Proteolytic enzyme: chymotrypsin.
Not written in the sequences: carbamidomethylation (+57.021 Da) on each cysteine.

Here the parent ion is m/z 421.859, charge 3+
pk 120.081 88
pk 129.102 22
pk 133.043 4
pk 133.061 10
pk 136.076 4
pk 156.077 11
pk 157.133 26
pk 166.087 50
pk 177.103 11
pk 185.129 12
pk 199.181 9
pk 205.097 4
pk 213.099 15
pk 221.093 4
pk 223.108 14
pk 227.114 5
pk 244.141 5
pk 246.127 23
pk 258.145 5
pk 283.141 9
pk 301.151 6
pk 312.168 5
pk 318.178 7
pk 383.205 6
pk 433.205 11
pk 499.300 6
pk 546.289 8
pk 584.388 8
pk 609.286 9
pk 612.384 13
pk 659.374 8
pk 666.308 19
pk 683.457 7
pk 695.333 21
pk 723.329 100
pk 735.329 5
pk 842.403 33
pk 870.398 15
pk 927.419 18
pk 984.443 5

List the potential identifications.
SRHGGGGGGFGGGGF
Reliability: 0.99

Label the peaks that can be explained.
m/z 166.087: y1
m/z 223.108: y2
m/z 244.141: b2
m/z 609.286: b7
m/z 666.308: b8
m/z 723.329: b9
m/z 870.398: b10
m/z 927.419: b11
m/z 984.443: b12
m/z 205.097: y2-H2O
m/z 227.114: b2-NH3
m/z 695.333: a9
m/z 842.403: a10
m/z 120.081: imm. F

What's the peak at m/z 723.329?
The ion at m/z 723.329 is b9, corresponding to the first 9 residues (SRHGGGGGG), charge 1+.